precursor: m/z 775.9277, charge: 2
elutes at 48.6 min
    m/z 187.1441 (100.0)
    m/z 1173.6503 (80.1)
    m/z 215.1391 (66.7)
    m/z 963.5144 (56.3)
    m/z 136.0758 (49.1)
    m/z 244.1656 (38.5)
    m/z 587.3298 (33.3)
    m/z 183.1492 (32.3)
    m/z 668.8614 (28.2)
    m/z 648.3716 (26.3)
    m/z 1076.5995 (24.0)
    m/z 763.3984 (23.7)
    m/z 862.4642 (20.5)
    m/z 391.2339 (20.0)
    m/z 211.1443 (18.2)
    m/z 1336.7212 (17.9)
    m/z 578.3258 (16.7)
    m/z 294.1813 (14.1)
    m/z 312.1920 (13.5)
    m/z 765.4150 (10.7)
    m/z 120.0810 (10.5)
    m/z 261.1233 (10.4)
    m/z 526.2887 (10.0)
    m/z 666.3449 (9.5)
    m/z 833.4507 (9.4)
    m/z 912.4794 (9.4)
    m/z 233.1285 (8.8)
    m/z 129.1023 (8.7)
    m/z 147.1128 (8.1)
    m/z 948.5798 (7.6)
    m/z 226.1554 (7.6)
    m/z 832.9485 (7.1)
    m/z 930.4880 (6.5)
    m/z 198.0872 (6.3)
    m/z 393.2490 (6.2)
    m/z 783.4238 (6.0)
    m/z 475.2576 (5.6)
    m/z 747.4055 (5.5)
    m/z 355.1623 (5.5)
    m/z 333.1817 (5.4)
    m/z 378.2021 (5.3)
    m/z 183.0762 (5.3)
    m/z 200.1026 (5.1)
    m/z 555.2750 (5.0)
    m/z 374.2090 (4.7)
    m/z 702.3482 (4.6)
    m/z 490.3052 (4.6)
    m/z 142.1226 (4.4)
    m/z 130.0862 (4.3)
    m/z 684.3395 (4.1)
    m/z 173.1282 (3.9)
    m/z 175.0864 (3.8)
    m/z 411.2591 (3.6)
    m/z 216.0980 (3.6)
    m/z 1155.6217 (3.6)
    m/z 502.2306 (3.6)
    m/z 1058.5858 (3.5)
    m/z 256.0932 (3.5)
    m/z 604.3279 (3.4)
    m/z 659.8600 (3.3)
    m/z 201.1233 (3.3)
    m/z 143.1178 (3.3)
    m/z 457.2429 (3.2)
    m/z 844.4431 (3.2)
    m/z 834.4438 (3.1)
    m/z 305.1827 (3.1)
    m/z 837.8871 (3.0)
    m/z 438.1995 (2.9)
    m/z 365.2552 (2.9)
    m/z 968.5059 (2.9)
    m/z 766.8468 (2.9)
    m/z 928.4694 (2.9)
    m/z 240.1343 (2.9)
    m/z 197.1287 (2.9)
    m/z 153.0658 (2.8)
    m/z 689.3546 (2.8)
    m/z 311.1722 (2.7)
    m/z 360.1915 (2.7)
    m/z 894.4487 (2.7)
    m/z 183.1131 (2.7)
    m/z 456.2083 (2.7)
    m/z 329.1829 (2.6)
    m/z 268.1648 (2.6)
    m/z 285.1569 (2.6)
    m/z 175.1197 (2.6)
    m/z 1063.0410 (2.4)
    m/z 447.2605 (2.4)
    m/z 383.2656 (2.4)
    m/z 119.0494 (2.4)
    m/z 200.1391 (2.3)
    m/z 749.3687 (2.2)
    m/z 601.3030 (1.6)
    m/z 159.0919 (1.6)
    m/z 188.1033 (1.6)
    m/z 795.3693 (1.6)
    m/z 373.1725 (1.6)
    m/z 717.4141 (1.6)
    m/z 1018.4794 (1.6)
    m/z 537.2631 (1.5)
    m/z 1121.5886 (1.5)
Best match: TIYPLTVDGTVFPK
Match confidence: secure
Other possibilities: nothing close
Modifications: none
Theoretical neutral mass: 1549.8392 Da
Precursor mass error: +1.1 ppm
Matched intensity: 78%
From protein: Carboxylesterase 3 (CES3, Q6UWW8)
Position in protein: 310-323
Assigned peaks: 120.0810 F immonium, 129.1023 y1-H2O, 130.0862 y1-NH3, 136.0758 Y immonium, 147.1128 y1, 173.1282 int. TV-CO, 183.1131 int. TV-H2O, 183.1492 int. PL-CO, 187.1441 a2, 197.1287 b2-H2O, 201.1233 int. TV, 211.1443 int. PL, 215.1391 b2, 226.1554 y2-H2O, 233.1285 int. YP-CO, 244.1656 y2, 261.1233 int. YP, 294.1813 int. PLT-H2O, 312.1920 int. PLT, 360.1915 b3-H2O, 373.1725 int. TVDG, 374.2090 y3-NH3, 378.2021 b3, 391.2339 y3, 411.2591 int. PLTV, 447.2605 a4, 457.2429 b4-H2O, 475.2576 b4, 490.3052 y4, 526.2887 int. PLTVD, 578.3258 y11-H2O^2+, 587.3298 y11^2+, 648.3716 y6, 659.8600 y12-H2O^2+, 668.8614 y12^2+, 763.3984 y7, 862.4642 y8, 963.5144 y9, 1058.5858 y10-H2O, 1076.5995 y10, 1173.6503 y11, 1336.7212 y12

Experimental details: Organism of origin: Homo sapiens. For these spectra the fragmentation method was HCD.